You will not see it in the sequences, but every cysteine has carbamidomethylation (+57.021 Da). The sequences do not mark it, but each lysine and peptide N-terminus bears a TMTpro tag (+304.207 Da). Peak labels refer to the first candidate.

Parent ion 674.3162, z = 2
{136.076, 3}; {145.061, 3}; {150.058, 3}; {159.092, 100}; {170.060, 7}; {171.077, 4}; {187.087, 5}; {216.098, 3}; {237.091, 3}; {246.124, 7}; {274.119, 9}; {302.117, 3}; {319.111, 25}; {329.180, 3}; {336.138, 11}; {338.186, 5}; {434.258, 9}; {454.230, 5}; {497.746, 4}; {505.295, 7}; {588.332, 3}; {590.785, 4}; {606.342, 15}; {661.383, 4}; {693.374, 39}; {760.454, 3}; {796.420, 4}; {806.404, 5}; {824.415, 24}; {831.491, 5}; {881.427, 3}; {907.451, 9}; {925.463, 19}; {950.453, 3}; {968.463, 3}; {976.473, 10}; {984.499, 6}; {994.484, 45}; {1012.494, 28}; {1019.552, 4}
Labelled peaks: 150.058: y1; 336.138: y2; 434.258: b1; 505.295: b2; 606.342: b3; 693.374: b4; 824.415: b5; 925.463: b6; 1012.494: b7; 588.332: b3-H2O; 806.404: b5-H2O; 907.451: b6-H2O; 994.484: b7-H2O; 796.420: a5; 984.499: a7; 246.124: int(SW-CO); 274.119: int(SW); 159.092: imm W
Sequences that fit:
1) EATSMTSWM (prob. 99%)
Modifications: only the fixed ones; Molecular formula: C51[13C]7H91N11[15N]2O19S2; Calculated mass: 1346.6171 Da; Mass error: +0.5 ppm; Intensity explained: 75%; Bond coverage: 8 of 8; Species: Mus musculus

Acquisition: The biological source of the sample is Mus musculus. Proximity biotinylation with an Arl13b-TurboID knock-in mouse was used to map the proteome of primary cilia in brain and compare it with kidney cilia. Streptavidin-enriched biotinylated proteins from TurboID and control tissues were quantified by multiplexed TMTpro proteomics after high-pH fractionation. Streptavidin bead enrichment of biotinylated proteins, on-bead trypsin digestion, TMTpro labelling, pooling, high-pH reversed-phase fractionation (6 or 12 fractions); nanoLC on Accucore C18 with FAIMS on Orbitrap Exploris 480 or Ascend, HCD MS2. The sample: extract: streptavidin-enriched biotinylated proteins; fraction: fraction 6. enzyme=trypsin. The technique used to fragment the peptides was HCD.